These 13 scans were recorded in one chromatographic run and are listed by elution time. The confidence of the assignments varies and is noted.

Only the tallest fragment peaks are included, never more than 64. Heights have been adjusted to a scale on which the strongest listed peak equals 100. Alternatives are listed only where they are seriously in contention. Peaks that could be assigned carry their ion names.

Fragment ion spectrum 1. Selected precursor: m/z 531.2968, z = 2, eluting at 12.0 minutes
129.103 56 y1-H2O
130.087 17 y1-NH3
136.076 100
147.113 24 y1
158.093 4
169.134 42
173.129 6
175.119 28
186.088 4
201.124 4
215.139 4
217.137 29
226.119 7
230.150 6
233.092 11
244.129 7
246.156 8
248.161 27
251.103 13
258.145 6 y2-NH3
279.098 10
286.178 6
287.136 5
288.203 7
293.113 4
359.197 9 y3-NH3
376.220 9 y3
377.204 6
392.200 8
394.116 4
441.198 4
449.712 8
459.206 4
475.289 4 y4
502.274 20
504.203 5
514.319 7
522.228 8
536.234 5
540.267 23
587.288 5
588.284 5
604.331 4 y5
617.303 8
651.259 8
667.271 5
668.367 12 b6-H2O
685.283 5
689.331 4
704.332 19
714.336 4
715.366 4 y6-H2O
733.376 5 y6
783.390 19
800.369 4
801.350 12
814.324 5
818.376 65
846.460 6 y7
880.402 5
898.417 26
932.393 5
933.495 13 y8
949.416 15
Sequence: KSLEEVTQK - 90%
Modifications: none; Formula: C45H80N12O17; Explained intensity: 20%; Bond coverage: 7 of 8
Likely interfering peptide: YDDKYETK (2+, m/z 531.24): y2 (248.161); b2 (279.098); y3 (377.204); y4 (540.267); b5 (685.283); y6 (783.390); b6 (814.324); y7 (898.417)

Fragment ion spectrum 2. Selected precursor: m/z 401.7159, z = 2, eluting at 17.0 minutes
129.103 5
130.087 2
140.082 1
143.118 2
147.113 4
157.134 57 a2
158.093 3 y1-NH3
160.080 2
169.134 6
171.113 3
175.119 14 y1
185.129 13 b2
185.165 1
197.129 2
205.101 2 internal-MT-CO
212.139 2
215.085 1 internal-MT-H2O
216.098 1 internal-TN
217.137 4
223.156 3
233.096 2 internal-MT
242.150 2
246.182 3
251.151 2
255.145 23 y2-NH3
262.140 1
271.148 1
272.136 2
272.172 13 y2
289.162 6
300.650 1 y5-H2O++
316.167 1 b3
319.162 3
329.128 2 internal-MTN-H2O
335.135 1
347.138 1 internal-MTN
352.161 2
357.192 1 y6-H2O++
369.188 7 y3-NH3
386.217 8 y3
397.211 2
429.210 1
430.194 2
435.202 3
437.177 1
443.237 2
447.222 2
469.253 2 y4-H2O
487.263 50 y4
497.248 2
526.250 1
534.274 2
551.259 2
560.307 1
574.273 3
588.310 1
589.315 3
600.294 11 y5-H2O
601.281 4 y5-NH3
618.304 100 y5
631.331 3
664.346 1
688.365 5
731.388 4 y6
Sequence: ALMTNPR - 99%
Modifications: none; Formula: C33H59N11O10S; Explained intensity: 77%; Bond coverage: 6 of 6; Protein match: Xylose import ATP-binding protein XylG (xylG, Q2RGX2); Residues: 418-424
Likely interfering peptide: LGALQGDK (2+, m/z 401.23): y1 (147.113); b2 (171.113); b3 (242.150); y2 (262.140); y3 (319.162); y4 (447.222); y5 (560.307); y7 (688.365)

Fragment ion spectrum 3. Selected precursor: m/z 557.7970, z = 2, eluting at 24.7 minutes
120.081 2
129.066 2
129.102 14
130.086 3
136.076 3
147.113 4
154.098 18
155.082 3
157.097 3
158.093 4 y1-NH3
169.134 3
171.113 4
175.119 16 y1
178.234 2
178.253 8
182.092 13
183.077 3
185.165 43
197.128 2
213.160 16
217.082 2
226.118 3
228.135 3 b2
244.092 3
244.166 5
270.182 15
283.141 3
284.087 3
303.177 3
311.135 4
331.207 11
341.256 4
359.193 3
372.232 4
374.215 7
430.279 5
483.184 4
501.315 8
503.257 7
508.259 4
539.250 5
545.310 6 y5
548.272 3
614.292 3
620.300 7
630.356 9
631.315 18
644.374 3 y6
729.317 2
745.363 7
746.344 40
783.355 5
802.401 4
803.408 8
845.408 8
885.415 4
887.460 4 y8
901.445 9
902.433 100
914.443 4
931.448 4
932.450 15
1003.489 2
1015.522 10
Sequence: INNEVAAEVR - 70%; or anything else - 30%

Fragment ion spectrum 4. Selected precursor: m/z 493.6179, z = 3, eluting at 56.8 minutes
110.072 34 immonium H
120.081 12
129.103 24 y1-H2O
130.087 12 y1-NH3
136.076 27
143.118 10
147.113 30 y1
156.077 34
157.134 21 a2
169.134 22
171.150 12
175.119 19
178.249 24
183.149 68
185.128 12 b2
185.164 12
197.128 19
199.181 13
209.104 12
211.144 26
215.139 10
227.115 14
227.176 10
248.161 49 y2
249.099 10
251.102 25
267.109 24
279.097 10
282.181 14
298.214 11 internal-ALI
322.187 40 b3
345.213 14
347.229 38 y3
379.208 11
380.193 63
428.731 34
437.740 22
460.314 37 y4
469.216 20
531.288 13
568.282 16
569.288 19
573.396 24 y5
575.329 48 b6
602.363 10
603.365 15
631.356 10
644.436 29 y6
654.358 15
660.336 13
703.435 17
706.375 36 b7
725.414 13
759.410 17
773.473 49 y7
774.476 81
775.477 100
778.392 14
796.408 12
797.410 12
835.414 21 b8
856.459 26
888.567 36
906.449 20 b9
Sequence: LAHPVGMEALIVTK - 99%
Modifications: none; Formula: C67H115N17O18S; Explained intensity: 34%; Bond coverage: 10 of 13

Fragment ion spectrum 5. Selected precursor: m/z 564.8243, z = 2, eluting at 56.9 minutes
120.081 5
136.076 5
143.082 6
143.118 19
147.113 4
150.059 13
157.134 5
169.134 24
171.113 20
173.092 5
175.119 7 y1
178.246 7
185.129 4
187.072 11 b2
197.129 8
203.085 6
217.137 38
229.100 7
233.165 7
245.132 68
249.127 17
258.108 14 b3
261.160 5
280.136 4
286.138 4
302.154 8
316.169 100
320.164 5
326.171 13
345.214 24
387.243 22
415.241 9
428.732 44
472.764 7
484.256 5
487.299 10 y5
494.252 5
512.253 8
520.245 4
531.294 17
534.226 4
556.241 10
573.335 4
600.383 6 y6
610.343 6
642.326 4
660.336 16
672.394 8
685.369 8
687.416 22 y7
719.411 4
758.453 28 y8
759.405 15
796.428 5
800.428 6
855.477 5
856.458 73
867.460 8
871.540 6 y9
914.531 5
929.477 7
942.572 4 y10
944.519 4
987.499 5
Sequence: GEALASIAAVAR - 90%
Modifications: none; Formula: C48H85N15O16; Explained intensity: 13%; Bond coverage: 7 of 11
Likely interfering peptide: AAMPVEWPTK (2+, m/z 565.29): b2 (143.082); y1 (147.113); y3 (345.214); y4 (531.294); y5 (660.336); y6 (759.405); y7 (856.458); y8 (987.499)

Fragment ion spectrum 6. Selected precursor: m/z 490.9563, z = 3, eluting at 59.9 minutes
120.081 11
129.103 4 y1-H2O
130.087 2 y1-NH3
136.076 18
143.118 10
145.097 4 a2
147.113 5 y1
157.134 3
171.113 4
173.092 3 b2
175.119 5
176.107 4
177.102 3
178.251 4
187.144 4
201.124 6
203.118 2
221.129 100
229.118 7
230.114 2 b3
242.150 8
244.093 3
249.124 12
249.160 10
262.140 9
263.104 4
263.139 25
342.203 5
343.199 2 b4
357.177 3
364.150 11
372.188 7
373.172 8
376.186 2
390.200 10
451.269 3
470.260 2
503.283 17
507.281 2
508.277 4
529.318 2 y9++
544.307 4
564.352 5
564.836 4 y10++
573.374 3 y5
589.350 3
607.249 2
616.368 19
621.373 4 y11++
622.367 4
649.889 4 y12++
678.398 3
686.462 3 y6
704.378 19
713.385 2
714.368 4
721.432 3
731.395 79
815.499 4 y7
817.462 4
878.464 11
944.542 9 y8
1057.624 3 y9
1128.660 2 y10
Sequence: ATGLALEEINALKK - 90%
Modifications: none; Formula: C65H115N17O21; Explained intensity: 11%; Bond coverage: 9 of 13
Likely interfering peptide: TFDLLQDK (2+, m/z 490.26): b2 (249.124); y2 (262.140); b3 (364.150); y3 (390.200); y4 (503.283); y5 (616.368); y6 (731.395); y7 (878.464)

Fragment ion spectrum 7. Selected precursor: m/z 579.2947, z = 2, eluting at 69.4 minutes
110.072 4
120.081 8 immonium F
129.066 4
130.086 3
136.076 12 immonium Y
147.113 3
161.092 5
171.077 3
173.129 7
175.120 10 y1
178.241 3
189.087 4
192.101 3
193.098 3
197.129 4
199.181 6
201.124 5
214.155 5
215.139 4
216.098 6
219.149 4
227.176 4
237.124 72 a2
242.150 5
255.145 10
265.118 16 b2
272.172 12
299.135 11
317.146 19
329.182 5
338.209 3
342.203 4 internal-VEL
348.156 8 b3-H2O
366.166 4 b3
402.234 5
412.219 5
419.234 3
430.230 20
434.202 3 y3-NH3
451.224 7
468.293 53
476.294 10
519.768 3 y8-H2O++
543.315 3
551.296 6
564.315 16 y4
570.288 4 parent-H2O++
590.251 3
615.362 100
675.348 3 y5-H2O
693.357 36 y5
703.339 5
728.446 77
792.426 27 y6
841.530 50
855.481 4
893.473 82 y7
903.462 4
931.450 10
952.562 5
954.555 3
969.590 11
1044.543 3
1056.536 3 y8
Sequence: TYTVELFER - 99%
Modifications: none; Formula: C53H80N12O17; Explained intensity: 37%; Bond coverage: 6 of 8; Protein match: Uncharacterized protein (Moth_2320, Q2RG32); Residues: 16-24
Likely interfering peptide: TSQLIFPVPR (2+, m/z 579.34): b2 (189.087); y2 (272.172); b3 (317.146); b4 (430.230); y4 (468.293); b5 (543.315); y5 (615.362); y6 (728.446); y7 (841.530); y8 (969.590)

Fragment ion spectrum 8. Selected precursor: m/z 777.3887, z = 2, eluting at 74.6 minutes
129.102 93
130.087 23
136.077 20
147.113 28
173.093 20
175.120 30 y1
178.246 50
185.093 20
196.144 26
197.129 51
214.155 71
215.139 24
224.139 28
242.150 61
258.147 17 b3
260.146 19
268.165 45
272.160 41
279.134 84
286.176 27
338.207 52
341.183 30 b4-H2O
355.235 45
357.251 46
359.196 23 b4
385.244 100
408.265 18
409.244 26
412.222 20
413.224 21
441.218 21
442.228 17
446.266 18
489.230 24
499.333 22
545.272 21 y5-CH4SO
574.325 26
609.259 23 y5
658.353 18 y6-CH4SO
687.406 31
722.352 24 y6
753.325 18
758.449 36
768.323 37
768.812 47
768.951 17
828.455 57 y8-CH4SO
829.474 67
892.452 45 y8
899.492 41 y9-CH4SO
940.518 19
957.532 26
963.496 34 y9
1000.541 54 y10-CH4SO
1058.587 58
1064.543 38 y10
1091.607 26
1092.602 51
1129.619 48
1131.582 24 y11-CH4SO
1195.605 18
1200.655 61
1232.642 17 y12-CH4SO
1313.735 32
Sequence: SGITMTAGLLTGM(+15.99)ER - 90%
Modifications: oxidation on M13; Formula: C63H112N18O23S2; Explained intensity: 22%; Bond coverage: 8 of 14
Likely interfering peptide: QLLAATQAALQEGIK (2+, m/z 777.95): y1 (147.113); b2 (242.150); b3 (355.235); y4 (446.266); y5 (574.325); y6 (687.406); y10 (1058.587); y11 (1129.619); y12 (1200.655)

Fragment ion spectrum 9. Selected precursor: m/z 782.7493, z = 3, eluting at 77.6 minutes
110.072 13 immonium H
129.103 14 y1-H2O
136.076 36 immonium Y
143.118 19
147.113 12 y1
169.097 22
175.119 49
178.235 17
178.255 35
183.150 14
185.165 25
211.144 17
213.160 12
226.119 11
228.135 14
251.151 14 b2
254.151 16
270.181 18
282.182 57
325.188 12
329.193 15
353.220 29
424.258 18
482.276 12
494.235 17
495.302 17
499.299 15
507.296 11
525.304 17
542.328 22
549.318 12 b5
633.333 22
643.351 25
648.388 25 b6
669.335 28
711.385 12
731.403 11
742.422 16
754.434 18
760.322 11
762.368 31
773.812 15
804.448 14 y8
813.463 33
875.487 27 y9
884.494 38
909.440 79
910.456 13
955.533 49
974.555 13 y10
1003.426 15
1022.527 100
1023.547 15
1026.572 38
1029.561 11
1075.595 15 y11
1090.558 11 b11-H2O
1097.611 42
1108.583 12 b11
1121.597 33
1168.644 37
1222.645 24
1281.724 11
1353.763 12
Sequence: HLNIAVTTGNSYTVATALEATAK - 90%
Modifications: none; Formula: C102H168N28O35; Explained intensity: 15%; Bond coverage: 9 of 22
Likely interfering peptide: LPALAAAAAAVGSPQVR (2+, m/z 781.96): y1 (175.119); b2 (211.144); b3 (282.182); y4 (499.299); y6 (643.351); y7 (742.422); y8 (813.463); y9 (884.494); y10 (955.533); y11 (1026.572); y12 (1097.611); y13 (1168.644); y14 (1281.724)

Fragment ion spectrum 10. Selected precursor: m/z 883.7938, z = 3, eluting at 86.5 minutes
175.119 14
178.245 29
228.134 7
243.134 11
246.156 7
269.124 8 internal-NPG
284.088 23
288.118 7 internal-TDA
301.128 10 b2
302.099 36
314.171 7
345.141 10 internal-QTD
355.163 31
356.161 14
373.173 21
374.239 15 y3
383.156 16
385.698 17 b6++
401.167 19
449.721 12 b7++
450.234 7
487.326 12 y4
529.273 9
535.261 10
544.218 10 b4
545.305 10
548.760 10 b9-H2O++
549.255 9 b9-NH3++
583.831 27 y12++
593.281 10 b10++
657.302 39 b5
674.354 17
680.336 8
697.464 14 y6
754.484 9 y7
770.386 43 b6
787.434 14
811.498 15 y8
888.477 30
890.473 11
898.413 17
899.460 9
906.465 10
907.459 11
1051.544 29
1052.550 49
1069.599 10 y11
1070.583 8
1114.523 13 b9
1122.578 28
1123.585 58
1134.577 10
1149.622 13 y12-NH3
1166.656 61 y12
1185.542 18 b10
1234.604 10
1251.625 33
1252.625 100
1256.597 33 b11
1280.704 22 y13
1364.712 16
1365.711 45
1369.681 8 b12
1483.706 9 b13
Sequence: HYENLLQTDAAINPGNSGGPLLNLK - 99%
Modifications: none; Formula: C116H185N33O38; Explained intensity: 37%; Bond coverage: 16 of 24
Likely interfering peptide: EGDVIEAYTIEEIQR (2+, m/z 882.94): y1 (175.119); b3 (302.099); b4 (401.167); y4 (545.305); y6 (787.434); y7 (888.477); y8 (1051.544); y9 (1122.578); y10 (1251.625); y11 (1364.712)

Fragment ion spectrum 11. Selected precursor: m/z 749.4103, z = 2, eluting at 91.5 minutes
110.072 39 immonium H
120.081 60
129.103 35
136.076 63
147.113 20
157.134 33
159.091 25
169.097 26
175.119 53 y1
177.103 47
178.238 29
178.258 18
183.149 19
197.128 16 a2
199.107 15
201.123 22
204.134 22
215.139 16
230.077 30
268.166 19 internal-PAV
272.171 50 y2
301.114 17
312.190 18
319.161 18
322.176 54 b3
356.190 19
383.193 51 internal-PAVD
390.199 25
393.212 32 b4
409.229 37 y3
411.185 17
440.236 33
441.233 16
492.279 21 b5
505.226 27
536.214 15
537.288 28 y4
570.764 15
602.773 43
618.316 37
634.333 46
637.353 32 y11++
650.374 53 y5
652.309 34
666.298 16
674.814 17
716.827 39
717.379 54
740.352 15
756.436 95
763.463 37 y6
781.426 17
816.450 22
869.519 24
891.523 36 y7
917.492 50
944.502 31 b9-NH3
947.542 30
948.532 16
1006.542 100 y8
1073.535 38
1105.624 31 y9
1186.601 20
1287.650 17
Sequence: (-17.03)-QLPAVDQLLQHPR - 99%
Modifications: cyclisation to pyroglutamate on the N-terminus; Formula: C67H108N20O19; Explained intensity: 35%; Bond coverage: 11 of 12
Likely interfering peptide: GFDNFTVVLDADGK (2+, m/z 749.37): y1 (147.113); y2 (204.134); y3 (319.161); y4 (390.199); y5 (505.226); y7 (717.379); y8 (816.450); y9 (917.492)

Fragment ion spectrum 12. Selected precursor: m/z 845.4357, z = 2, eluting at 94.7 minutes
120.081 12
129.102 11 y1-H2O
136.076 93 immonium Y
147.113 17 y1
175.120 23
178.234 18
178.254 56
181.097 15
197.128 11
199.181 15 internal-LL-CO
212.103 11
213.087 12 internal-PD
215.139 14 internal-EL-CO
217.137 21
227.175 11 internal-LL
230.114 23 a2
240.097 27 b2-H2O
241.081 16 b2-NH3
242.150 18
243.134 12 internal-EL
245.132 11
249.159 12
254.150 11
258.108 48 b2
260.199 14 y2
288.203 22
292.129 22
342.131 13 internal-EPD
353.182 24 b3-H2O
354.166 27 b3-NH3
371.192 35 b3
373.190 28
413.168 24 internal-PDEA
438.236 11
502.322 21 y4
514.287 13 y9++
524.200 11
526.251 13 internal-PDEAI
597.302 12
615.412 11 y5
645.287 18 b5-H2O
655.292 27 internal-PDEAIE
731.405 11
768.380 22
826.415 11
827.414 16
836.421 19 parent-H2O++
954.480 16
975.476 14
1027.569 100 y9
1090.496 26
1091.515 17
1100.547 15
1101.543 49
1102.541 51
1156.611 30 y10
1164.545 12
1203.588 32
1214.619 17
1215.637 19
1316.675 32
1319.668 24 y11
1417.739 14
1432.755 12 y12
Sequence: QELYEPDEAIELLK - 99%
Modifications: none; Formula: C76H120N16O27; Explained intensity: 51%; Bond coverage: 8 of 13

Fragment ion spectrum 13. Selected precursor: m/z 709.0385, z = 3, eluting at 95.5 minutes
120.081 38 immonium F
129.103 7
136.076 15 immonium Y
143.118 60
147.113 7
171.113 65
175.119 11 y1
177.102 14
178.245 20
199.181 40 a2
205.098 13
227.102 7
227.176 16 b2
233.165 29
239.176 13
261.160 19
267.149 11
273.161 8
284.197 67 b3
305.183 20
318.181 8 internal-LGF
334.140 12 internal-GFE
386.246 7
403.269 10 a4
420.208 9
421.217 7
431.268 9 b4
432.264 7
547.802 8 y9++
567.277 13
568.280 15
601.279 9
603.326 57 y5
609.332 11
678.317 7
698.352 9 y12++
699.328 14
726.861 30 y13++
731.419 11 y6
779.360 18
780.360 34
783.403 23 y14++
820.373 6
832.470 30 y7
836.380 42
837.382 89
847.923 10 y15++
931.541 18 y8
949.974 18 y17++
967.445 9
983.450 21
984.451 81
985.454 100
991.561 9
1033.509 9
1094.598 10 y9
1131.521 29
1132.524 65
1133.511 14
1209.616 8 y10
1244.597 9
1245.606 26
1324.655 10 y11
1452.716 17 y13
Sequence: LLGFELGADDYVTKPFSPR - 99%
Modifications: none; Formula: C99H149N23O29; Explained intensity: 34%; Bond coverage: 14 of 18

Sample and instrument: Sample origin: Moorella thermoacetica ATCC 39073. Conditions of this sample: strain: ATCC 39073. Enzyme: trypsin. Mass spectrometer: Orbitrap Fusion Lumos. Fragmentation method: HCD.